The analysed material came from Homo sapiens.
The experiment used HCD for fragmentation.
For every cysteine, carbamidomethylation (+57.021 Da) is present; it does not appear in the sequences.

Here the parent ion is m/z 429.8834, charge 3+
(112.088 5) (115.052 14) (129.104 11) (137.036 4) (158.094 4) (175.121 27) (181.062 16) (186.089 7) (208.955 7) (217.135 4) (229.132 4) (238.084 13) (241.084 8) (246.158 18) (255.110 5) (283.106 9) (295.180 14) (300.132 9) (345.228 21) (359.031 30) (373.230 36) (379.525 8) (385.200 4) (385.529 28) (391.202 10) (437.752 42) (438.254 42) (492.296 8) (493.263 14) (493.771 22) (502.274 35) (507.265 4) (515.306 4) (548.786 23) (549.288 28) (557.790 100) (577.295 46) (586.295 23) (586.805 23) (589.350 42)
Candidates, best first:
* [Acetyl]-GGQEERPFVAR 90%
Theoretical neutral mass: 1286.6367 Da; Intensity explained: 52%; Bond coverage: 8 of 10; Protein: Ketosamine-3-kinase (FN3KRP, Q9HA64)
Peaks accounted for:
(112.088 5) [imm R-NH3] (115.052 14) [?] (129.104 11) [?] (137.036 4) [?] (158.094 4) [y1-NH3] (175.121 27) [y1] (181.062 16) [?] (186.089 7) [internal GQ] (208.955 7) [?] (217.135 4) [?] (229.132 4) [y2-NH3] (238.084 13) [?] (241.084 8) [?] (246.158 18) [y2] (255.110 5) [?] (283.106 9) [?] (295.180 14) [y5²⁺] (300.132 9) [?] (345.228 21) [y3] (359.031 30) [?] (373.230 36) [y6²⁺] (379.525 8) [?] (385.200 4) [?] (385.529 28) [?] (391.202 10) [?] (437.752 42) [y7²⁺] (438.254 42) [y7²⁺ isotope] (492.296 8) [y4] (493.263 14) [?] (493.771 22) [?] (502.274 35) [y8²⁺] (507.265 4) [?] (515.306 4) [?] (548.786 23) [?] (549.288 28) [?] (557.790 100) [y9-NH3²⁺] (577.295 46) [?] (586.295 23) [?] (586.805 23) [?] (589.350 42) [y5]